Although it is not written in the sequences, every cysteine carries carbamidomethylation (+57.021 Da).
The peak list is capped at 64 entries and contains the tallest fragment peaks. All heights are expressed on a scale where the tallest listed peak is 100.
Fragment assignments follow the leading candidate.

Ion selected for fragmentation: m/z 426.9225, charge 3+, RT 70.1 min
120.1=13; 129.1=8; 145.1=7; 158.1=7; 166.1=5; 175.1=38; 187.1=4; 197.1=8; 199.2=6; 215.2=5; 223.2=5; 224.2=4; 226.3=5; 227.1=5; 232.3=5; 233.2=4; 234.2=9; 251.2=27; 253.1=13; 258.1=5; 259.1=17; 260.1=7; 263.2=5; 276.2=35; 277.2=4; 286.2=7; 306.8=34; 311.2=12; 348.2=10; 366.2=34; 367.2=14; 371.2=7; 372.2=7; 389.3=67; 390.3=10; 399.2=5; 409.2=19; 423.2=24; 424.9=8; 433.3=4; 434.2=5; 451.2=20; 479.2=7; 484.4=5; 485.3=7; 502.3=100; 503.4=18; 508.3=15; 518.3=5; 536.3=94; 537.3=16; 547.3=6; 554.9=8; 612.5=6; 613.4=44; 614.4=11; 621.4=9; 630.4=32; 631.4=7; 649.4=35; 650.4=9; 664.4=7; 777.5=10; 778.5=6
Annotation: y1 +R = 175.1, y2 +T = 276.2, y3 +L = 389.3, y4 +L = 502.3, y5 +Q = 630.4, b2 +LH = 251.2, b3 +D = 366.2, b4 +I = 479.2, b5 +G = 536.3, b6 +I = 649.4, b7 +Q = 777.5, y2-H2O = 258.1, y2-NH3 = 259.1, y3-H2O = 371.2, y4-H2O = 484.4, y4-NH3 = 485.3, b3-H2O = 348.2, b5-H2O = 518.3, a2 = 223.2, y3 isotope = 390.3, y4 isotope = 503.4, b5 isotope = 537.3, b6 isotope = 650.4, b7 isotope = 778.5
Ranked matches:
#1 LHDIGIQLLTR (almost certain, 99%)
Modifications: none; Calculated monoisotopic mass: 1277.7456 Da; Mass error: +0.1 ppm; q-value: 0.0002

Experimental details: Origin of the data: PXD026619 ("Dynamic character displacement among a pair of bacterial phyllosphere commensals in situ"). The study's record names Rhizobium sp. Leaf68 and Sphingomonas sp. Leaf257. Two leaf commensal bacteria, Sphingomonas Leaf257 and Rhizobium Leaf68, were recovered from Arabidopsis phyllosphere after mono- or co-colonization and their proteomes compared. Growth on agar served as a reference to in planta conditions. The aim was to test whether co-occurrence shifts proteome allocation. The digestion used trypsin. These are HCD spectra acquired on Orbitrap Fusion. Fragment m/z values are accurate only to about 0.5.